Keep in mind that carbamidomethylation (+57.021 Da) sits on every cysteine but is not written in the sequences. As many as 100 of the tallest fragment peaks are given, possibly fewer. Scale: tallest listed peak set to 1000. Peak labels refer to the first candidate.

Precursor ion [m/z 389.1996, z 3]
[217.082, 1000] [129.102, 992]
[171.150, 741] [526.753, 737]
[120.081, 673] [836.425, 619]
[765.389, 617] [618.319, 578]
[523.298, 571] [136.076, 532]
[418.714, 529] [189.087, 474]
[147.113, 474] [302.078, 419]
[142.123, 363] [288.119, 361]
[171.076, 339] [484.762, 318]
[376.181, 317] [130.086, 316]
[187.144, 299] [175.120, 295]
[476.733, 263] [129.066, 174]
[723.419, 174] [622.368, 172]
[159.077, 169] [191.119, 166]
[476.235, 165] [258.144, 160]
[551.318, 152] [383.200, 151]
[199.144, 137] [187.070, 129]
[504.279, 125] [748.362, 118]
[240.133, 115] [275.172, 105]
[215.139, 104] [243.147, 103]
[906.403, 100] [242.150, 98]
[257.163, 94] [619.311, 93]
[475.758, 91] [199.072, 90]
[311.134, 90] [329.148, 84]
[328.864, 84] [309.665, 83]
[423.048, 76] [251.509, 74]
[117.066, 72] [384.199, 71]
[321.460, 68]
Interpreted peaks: {"y1 +K": 147.113, "y3 +ND": 376.181, "y4 +K": 504.279, "y5 +N": 618.319, "y5²⁺": 309.665, "y6 +F": 765.389, "y6²⁺": 383.200, "y7 +A": 836.425, "y7²⁺": 418.714, "y8²⁺ +D": 476.235, "y9²⁺ +T": 526.753, "b2 +IT": 215.139, "y1-H2O": 129.102, "y1-NH3": 130.086, "y6-NH3": 748.362, "a2": 187.144, "TDA internal": 288.119, "imm(F)": 120.081}
Best candidate: ITDAFNKNDK
Confidence: confident, 99%
PTMs: none | Calculated mass: 1164.5775 Da | Mass error: -0.5 ppm | Matched intensity: 47% | Backbone bonds with an ion: 8 of 9 | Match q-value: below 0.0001 | Source protein: 6-phosphogluconate dehydrogenase, decarboxylating (BSQ49_07235, A0A3Q8CDJ1) | Protein's organism: Liquorilactobacillus hordei | Stretches of unproven order: N8-D9

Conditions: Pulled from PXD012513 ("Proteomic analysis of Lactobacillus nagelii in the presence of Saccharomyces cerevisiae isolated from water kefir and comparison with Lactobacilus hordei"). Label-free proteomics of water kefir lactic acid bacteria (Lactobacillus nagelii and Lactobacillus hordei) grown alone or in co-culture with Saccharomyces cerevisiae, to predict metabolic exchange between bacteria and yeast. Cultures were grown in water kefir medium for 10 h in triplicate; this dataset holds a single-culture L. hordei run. The sample: organism: Liquorilactobacillus hordei; strain: TMW 1.1822; material: whole culture cells; treatment: none (single culture); time: 10 hour; medium: water kefir medium. Digestion of the proteins employed trypsin. Spectra were acquired by HCD fragmentation; the instrument was Q Exactive HF.